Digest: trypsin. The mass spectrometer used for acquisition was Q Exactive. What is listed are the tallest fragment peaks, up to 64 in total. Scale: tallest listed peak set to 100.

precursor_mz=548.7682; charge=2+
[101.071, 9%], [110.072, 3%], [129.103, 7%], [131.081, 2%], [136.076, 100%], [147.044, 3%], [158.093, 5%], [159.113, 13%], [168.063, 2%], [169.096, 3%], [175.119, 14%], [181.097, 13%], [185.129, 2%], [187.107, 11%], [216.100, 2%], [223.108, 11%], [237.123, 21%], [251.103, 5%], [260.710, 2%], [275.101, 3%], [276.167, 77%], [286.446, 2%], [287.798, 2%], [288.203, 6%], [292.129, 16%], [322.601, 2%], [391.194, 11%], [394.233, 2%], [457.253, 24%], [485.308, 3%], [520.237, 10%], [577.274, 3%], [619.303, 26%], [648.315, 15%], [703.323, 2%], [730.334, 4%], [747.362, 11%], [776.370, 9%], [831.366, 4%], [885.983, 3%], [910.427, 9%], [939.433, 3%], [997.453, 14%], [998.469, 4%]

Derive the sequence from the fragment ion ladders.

Neutral mass 1095.522 Da (precursor m/z 548.7682, 2+).

y ions read from the C-terminal end; the starting point is water plus a proton (19.018):
y1 175.119: +156.101 = R
y2 276.167: +101.048 = T
y3 391.194: +115.027 = a gap consistent with D
y4 520.237: +129.043 = E
y5 619.303: +99.066 = V
y6 747.362: +128.059 = Q
y7 910.427: +163.065 = Y
y8 997.453: +87.026 = S
MH+ - last y ion: 99.08 = V

So far the sequence reads VSYQVE[115.027 Da]TR, with masses in place of the unread parts.

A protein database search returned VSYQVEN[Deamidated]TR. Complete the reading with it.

N[Deamidated] weighs 115.027, for the gap of 115.027.
Total: 1095.520 Da calculated, 1095.522 Da from the precursor.

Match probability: 0.99
What each peak is: 175.119 is y1 | 276.167 is y2 | 391.194 is y3 | 520.237 is y4 | 619.303 is y5 | 747.362 is y6 | 910.427 is y7 | 997.453 is y8 | 187.107 is b2 | 158.093 is y1-NH3 | 730.334 is y6-NH3 | 169.096 is b2-H2O | 159.113 is a2 | 223.108 is int. SY-CO | 251.103 is int. SY | 292.129 is int. YQ | 101.071 is immonium Q | 136.076 is immonium Y